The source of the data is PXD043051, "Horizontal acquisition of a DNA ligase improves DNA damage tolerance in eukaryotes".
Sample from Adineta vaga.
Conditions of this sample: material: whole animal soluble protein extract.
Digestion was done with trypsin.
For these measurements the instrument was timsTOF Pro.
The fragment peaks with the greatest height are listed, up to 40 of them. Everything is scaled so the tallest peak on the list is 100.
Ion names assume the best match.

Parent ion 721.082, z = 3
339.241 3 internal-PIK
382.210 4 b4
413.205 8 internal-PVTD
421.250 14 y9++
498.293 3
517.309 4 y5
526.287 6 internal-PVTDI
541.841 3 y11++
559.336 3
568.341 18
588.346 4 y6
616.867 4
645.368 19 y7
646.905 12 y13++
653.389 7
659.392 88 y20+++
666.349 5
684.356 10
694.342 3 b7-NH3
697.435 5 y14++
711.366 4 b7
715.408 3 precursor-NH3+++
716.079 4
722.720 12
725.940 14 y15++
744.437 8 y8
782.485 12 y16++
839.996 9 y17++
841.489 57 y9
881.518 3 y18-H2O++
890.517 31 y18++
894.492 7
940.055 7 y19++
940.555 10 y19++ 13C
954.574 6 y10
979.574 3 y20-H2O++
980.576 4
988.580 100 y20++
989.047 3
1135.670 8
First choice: GQPVTDIGTPIKIPVGAATLGR
P(correct): 99%
Mods: none
Molecular formula: C96H165N27O29
Calculated mass: 2160.2267 Da
Explained intensity: 84%
Backbone bonds with an ion: 15 of 21
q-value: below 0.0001
Measured neutral mass: 2160.224 Da
Order taken from the database: G1-Q2, P10-I11, A18-R22